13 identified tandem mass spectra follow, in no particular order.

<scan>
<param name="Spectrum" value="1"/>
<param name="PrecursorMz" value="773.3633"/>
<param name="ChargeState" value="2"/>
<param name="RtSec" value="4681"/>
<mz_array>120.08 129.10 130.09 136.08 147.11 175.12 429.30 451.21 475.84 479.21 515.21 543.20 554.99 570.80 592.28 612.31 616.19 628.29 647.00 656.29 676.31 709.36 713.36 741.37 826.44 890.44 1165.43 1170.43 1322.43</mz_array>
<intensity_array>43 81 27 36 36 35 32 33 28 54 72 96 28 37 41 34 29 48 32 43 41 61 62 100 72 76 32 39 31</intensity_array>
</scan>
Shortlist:
1. [Gln->pyro-Glu]-QM[Oxidation]FHIITGPNM[Oxidation]GGK (confidence 90%)
Modified residues: cyclisation to pyroglutamate on the N-terminus, oxidation on M2 and oxidation on M11 | Precursor mass error: +0.3 ppm | Bonds covered: 5 of 13 | Source protein: DNA mismatch repair protein Msh2 (MSH2, P43246) | Neutral mass: 1544.712 Da
Fragment assignments: 147.11 y1 +K, 676.31 y7, 890.44 y9 +IT, 570.80 y11(2+) +HI, 543.20 b4, 656.29 b5 +I, 129.10 y1-H2O, 130.09 y1-NH3, 612.31 y7-CH4SO, 713.36 y8-CH4SO, 826.44 y9-CH4SO, 479.21 b4-CH4SO, 592.28 b5-CH4SO, 515.21 a4, 628.29 a5, 741.37 prec-CH4SO(2+), 120.08 imm. F

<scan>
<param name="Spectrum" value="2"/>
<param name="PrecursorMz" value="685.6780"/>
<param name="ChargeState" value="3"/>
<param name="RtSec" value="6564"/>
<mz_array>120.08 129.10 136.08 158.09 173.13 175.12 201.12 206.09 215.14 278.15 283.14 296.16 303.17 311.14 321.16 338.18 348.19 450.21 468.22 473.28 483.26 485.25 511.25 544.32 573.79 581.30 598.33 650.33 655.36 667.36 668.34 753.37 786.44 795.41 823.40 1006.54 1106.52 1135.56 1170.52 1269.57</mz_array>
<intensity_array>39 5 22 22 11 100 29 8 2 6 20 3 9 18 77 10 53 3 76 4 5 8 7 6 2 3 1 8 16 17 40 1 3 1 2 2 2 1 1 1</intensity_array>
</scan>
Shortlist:
1. LGLTM[Oxidation]QYPEGYLEALANR (confidence 90%)
Modified residues: oxidation on M5 | Precursor mass error: -1.0 ppm | Bonds covered: 8 of 17 | Source protein: E3 ubiquitin-protein ligase UHRF1 (UHRF1, Q96T88) | Neutral mass: 2054.012 Da
Fragment assignments: 175.12 y1 +R, 473.28 y4 +LAN, 544.32 y5 +A, 786.44 y7 +LE, 1006.54 y9 +GY, 1135.56 y10 +E, 823.40 b7, 1106.52 b10 +PEG, 1269.57 b11 +Y, 158.09 y1-NH3, 655.36 y6-H2O, 753.37 y13-H2O(2+), 136.08 imm. Y

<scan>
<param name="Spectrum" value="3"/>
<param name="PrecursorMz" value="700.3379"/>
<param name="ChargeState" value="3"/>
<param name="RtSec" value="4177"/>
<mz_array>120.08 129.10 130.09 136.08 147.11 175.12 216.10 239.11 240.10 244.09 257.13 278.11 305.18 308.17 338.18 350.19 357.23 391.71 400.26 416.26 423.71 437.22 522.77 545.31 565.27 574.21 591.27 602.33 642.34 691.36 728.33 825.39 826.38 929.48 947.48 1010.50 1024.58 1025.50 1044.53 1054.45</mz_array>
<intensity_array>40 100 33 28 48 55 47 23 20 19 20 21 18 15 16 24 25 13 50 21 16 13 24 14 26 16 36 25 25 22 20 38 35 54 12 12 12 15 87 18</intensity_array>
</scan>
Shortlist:
1. GLHEQIFGQGGEM[Oxidation]PGEAAVR (confidence 99%)
Modified residues: oxidation on M13 | Precursor mass error: +0.8 ppm | Bonds covered: 10 of 19 | Source protein: DNA polymerase subunit gamma-1 (POLG, P54098) | Neutral mass: 2097.992 Da
Fragment assignments: 175.12 y1 +R, 416.26 y4 +AAV, 545.31 y5 +E, 602.33 y6 +G, 350.19 y7(2+) +P, 423.71 y8(2+) +M[Oxidation], 308.17 b3 +GLH, 437.22 b4 +E, 565.27 b5 +Q, 1010.50 b9, 391.71 y8-CH4SO(2+), 1025.50 y11-CH4SO, 244.09 internal GGE, 120.08 imm. F

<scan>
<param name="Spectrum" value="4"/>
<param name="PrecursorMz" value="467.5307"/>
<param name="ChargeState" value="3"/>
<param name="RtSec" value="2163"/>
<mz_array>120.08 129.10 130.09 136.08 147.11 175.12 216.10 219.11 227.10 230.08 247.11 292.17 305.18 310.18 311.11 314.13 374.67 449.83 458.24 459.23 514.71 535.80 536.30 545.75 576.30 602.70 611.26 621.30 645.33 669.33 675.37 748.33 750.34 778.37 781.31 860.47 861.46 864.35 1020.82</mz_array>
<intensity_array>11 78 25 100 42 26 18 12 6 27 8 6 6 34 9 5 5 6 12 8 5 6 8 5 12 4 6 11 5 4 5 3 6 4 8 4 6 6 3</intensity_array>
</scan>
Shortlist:
1. YM[Oxidation]VENHGEDYK (confidence 99%)
Modified residues: oxidation on M2 | Precursor mass error: -0.8 ppm | Bonds covered: 5 of 10 | Source protein: Nucleolar protein 16 (NOP16, Q9Y3C1) | Neutral mass: 1399.570 Da
Fragment assignments: 147.11 y1 +K, 310.18 y2 +Y, 611.26 y5 +GED, 748.33 y6 +H, 374.67 y6(2+), 545.75 y9(2+) +VEN, 311.11 b2 +YM[Oxidation], 129.10 y1-H2O, 130.09 y1-NH3, 292.17 y2-H2O, 247.11 b2-CH4SO, 136.08 imm. Y

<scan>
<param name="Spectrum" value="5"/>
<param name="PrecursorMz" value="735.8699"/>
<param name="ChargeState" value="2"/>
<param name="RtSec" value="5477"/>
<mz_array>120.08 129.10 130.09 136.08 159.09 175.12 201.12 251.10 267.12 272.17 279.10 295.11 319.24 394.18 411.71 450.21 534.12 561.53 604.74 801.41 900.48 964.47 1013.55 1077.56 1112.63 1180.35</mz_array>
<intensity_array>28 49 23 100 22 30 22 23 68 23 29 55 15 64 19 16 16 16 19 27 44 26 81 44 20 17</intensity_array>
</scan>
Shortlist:
1. M[Oxidation]FVLVEM[Oxidation]VDTVR (confidence 90%)
Modified residues: oxidation on M1 and oxidation on M7 | Precursor mass error: -0.4 ppm | Bonds covered: 4 of 11 | Source protein: DNA-directed RNA polymerase III subunit RPC8 (POLR3H, Q9Y535) | Neutral mass: 1469.725 Da
Fragment assignments: 175.12 y1 +R, 964.47 y8, 1077.56 y9 +L, 295.11 b2 +M[Oxidation]F, 394.18 b3 +V, 801.41 y7-CH4SO, 900.48 y8-CH4SO, 1112.63 y10-CH4SO, 267.12 a2, 120.08 imm. F

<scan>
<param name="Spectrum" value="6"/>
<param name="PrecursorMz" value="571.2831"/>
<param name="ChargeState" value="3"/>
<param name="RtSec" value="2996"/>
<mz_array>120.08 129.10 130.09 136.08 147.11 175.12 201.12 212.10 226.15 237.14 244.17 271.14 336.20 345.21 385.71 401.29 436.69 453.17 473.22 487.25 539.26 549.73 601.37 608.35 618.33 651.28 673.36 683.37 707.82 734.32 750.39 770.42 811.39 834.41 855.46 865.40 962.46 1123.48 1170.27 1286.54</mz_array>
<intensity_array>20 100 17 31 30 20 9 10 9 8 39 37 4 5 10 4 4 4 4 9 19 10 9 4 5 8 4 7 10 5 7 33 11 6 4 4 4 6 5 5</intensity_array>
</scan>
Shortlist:
1. VHVNSVNPNYTGGEPK (confidence 90%)
Modified residues: none | Precursor mass error: -3.0 ppm | Bonds covered: 7 of 15 | Source protein: Homeobox protein Hox-D4 (HOXD4, P09016) | Neutral mass: 1710.827 Da
Fragment assignments: 147.11 y1 +K, 244.17 y2 +P, 487.25 y5 +GGE, 865.40 y8 +NYT, 962.46 y9 +P, 237.14 b2 +VH, 336.20 b3 +V, 750.39 b7, 129.10 y1-H2O, 130.09 y1-NH3, 226.15 y2-H2O, 473.22 y9-NH3(2+), 618.33 b6-H2O, 136.08 imm. Y

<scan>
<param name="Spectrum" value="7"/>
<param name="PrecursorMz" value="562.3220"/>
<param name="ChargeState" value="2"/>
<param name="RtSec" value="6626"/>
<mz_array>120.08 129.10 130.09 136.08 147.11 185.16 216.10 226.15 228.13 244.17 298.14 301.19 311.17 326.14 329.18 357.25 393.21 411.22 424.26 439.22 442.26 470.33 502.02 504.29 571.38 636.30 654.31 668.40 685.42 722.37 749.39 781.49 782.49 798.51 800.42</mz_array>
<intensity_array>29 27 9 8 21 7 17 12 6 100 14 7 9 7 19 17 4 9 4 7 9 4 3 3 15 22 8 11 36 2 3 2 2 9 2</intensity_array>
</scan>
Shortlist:
1. [Gln->pyro-Glu]-QDVINTLLPK (confidence 99%)
Modified residues: cyclisation to pyroglutamate on the N-terminus | Precursor mass error: +0.9 ppm | Bonds covered: 7 of 9 | Source protein: TATA-binding protein-associated factor 172 (BTAF1, O14981) | Neutral mass: 1122.629 Da
Fragment assignments: 147.11 y1 +K, 244.17 y2 +P, 357.25 y3 +L, 470.33 y4 +L, 571.38 y5 +T, 685.42 y6 +N, 798.51 y7 +I, 326.14 b3 +[Gln->pyro-Glu]-QDV, 439.22 b4 +I, 654.31 b6 +NT, 129.10 y1-H2O, 130.09 y1-NH3, 226.15 y2-H2O, 668.40 y6-NH3, 636.30 b6-H2O, 749.39 b7-H2O, 298.14 a3, 411.22 a4, 216.10 internal NT, 228.13 internal IN, 311.17 internal INT-H2O, 329.18 internal INT, 442.26 internal INTL

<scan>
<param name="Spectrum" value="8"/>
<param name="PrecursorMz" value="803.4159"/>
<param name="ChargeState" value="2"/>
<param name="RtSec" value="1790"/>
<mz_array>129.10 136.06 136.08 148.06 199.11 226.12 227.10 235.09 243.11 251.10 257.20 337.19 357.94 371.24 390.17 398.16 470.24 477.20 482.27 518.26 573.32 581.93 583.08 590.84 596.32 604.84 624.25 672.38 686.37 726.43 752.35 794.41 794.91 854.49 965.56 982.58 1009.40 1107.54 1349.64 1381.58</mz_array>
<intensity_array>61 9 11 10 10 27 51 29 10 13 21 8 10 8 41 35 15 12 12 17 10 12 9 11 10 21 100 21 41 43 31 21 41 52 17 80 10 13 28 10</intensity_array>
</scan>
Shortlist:
1. KKNQNIQKPEYSE (confidence 99%)
Modified residues: none | Precursor mass error: +0.9 ppm | Bonds covered: 9 of 12 | Source protein: Mitochondrial genome maintenance exonuclease 1 (MGME1, Q9BQP7) | Neutral mass: 1604.817 Da
Fragment assignments: 148.06 y1 +E, 235.09 y2 +S, 398.16 y3 +Y, 624.25 y5 +PE, 752.35 y6 +K, 1107.54 y9 +NIQ, 1349.64 y11 +NQ, 257.20 b2 +KK, 371.24 b3 +N, 726.43 b6 +QNI, 854.49 b7 +Q, 982.58 b8 +K, 604.84 b10(2+) +PE, 686.37 b11(2+) +Y, 482.27 b4-NH3, 596.32 b5-NH3, 965.56 b8-NH3, 794.41 prec-H2O(2+), 794.91 prec-NH3(2+), 199.11 internal PE-CO, 227.10 internal PE, 243.11 internal NQ, 251.10 internal YS, 390.17 internal PEY, 470.24 internal NQNI, 477.20 internal PEYS, 518.26 internal KPEY, 136.08 imm. Y

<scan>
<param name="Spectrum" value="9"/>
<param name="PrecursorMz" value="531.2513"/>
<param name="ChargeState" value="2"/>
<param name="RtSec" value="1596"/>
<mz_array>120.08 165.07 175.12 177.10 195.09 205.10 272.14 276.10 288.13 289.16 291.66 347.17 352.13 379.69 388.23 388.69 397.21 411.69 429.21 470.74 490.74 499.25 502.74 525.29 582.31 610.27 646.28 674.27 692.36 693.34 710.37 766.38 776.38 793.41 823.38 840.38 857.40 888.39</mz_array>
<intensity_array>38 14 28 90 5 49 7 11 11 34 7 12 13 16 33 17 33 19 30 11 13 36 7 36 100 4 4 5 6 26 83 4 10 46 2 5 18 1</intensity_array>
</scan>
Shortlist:
1. GFM[Oxidation]QGHVNR (confidence 99%)
Modified residues: oxidation on M3 | Precursor mass error: +0.8 ppm | Bonds covered: 8 of 8 | Source protein: ATP-dependent DNA/RNA helicase DHX36 (DHX36, Q9H2U1) | Neutral mass: 1060.488 Da
Fragment assignments: 175.12 y1 +R, 289.16 y2 +N, 388.23 y3 +V, 525.29 y4 +H, 582.31 y5 +G, 291.66 y5(2+), 710.37 y6 +Q, 857.40 y7 +M[Oxidation], 429.21 y7(2+), 502.74 y8(2+) +F, 205.10 b2 +GF, 352.13 b3 +M[Oxidation], 674.27 b6 +QGH, 272.14 y2-NH3, 693.34 y6-NH3, 347.17 y6-NH3(2+), 793.41 y7-CH4SO, 840.38 y7-NH3, 397.21 y7-CH4SO(2+), 470.74 y8-CH4SO(2+), 288.13 b3-CH4SO, 610.27 b6-CH4SO, 823.38 b8-CH4SO, 177.10 a2, 646.28 a6, 499.25 prec-CH4SO(2+), 195.09 internal GH, 276.10 internal M[Oxidation]Q, 120.08 imm. F

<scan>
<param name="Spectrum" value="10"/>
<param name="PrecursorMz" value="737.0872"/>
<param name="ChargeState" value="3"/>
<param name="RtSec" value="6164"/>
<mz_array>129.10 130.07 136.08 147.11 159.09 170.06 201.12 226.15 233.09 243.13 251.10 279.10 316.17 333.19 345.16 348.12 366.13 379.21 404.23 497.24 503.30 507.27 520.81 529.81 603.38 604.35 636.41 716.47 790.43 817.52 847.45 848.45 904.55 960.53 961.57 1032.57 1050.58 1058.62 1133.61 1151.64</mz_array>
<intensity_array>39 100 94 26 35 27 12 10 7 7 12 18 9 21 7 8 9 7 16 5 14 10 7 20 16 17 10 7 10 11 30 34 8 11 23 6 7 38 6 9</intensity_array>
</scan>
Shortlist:
1. GELESPKPLVTPGSTLTLLTR (confidence 90%)
Modified residues: none | Precursor mass error: +1.5 ppm | Bonds covered: 7 of 20 | Source protein: Homeobox protein TGIF2 (TGIF2, Q9GZN2) | Neutral mass: 2208.240 Da
Fragment assignments: 603.38 y5, 716.47 y6 +L, 817.52 y7 +T, 904.55 y8 +S, 961.57 y9 +G, 1058.62 y10 +P, 529.81 y10(2+), 1050.58 b10, 1151.64 b11 +T, 520.81 y10-H2O(2+), 1032.57 b10-H2O, 636.41 internal PKPLVT

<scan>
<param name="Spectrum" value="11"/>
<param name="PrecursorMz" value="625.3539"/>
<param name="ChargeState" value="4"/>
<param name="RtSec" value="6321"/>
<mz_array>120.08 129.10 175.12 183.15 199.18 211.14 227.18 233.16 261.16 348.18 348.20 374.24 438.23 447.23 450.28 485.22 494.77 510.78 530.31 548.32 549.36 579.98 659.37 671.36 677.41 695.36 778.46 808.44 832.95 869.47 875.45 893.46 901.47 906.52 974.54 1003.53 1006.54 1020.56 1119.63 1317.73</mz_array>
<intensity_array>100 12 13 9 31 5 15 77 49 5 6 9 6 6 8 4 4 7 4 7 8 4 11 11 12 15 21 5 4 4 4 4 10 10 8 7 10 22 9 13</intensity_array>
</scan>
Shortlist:
1. FLIIPLHSLM[Oxidation]PTVNQTQVFKR (confidence 99%)
Modified residues: oxidation on M10 | Precursor mass error: -0.6 ppm | Bonds covered: 14 of 20 | Source protein: ATP-dependent DNA/RNA helicase DHX36 (DHX36, Q9H2U1) | Neutral mass: 2497.386 Da
Fragment assignments: 175.12 y1 +R, 450.28 y3 +FK, 549.36 y4 +V, 677.41 y5 +Q, 778.46 y6 +T, 906.52 y7 +Q, 1020.56 y8 +N, 510.78 y8(2+), 1119.63 y9 +V, 1317.73 y11 +PT, 659.37 y11(2+), 832.95 y14(2+) +SLM[Oxidation], 901.47 y15(2+) +H, 1006.54 y17(2+) +PL, 671.36 y17(3+), 261.16 b2 +FL, 374.24 b3 +I, 1003.53 y8-NH3, 869.47 y15-CH4SO(2+), 974.54 y17-CH4SO(2+), 233.16 a2, 183.15 internal IP-CO, 199.18 internal LI-CO, 211.14 internal IP, 227.18 internal LI, 348.20 internal PLH, 485.22 internal HSLM[Oxidation], 548.32 internal PLHSL, 695.36 internal PLHSLM[Oxidation], 120.08 imm. F

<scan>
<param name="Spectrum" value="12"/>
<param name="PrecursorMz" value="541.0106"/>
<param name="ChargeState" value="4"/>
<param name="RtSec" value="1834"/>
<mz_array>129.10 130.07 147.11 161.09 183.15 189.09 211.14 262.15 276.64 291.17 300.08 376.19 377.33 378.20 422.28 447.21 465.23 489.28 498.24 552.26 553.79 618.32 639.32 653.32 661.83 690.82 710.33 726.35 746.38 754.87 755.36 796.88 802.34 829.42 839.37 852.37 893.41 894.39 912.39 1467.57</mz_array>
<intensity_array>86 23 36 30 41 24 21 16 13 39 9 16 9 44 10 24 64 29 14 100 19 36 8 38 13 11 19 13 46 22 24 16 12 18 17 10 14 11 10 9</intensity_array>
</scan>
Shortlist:
1. KPLTTSGFHHSEEGTSSSGSK (confidence 90%)
Modified residues: none | Precursor mass error: +2.3 ppm | Bonds covered: 9 of 20 | Source protein: Centrosomal protein of 170 kDa (CEP170, Q5SW79) | Neutral mass: 2160.013 Da
Fragment assignments: 147.11 y1 +K, 291.17 y3 +GS, 378.20 y4 +S, 465.23 y5 +S, 552.26 y6 +S, 276.64 y6(2+), 653.32 y7 +T, 710.33 y8 +G, 839.37 y9 +E, 553.79 b10(2+), 661.83 b12(2+) +SE, 726.35 b13(2+) +E, 754.87 b14(2+) +G, 129.10 y1-H2O, 802.34 y16-NH3(2+), 852.37 y17-H2O(2+), 422.28 b4-H2O, 796.88 b15-NH3(2+), 161.09 internal TS-CO, 183.15 internal PL-CO, 189.09 internal TS, 211.14 internal PL

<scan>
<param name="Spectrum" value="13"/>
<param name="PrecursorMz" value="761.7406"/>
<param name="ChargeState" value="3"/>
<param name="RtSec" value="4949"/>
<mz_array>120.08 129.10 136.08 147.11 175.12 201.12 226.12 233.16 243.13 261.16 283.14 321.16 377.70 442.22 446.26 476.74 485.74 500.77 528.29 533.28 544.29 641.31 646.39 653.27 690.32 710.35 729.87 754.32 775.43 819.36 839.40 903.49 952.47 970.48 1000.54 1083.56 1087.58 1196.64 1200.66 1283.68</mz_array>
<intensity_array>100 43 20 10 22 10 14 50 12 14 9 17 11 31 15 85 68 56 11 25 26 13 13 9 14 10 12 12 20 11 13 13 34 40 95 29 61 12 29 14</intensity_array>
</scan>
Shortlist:
1. RFHEALESILSPQETLKER (confidence 99%)
Modified residues: none | Precursor mass error: -0.8 ppm | Bonds covered: 11 of 18 | Source protein: Mitochondrial genome maintenance exonuclease 1 (MGME1, Q9BQP7) | Neutral mass: 2282.200 Da
Fragment assignments: 175.12 y1 +R, 646.39 y5, 775.43 y6 +E, 903.49 y7 +Q, 1000.54 y8 +P, 500.77 y8(2+), 1087.58 y9 +S, 544.29 y9(2+), 1200.66 y10 +L, 641.31 b5, 321.16 b5(2+), 377.70 b6(2+) +L, 442.22 b7(2+) +E, 970.48 b8 +S, 485.74 b8(2+), 1083.56 b9 +I, 1196.64 b10 +L, 1283.68 b11 +S, 952.47 b8-H2O, 476.74 b8-H2O(2+), 533.28 b9-H2O(2+), 201.12 internal SI, 226.12 internal PQ, 243.13 internal LE, 120.08 imm. F

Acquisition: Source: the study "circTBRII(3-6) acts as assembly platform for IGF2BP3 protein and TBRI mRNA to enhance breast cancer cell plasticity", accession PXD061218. Derived from Homo sapiens. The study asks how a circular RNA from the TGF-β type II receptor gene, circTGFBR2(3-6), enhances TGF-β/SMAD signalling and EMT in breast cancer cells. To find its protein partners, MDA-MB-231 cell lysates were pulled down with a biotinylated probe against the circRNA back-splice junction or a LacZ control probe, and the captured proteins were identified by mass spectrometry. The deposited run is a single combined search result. Sample details: strain: MDA-MB-231; material: cell lysate; extract: RNA pull-down with biotinylated antisense probe, on-bead tryptic digest. Proteolysis: trypsin. The mass spectrometer used was Orbitrap Exploris 480, with HCD as the fragmentation method.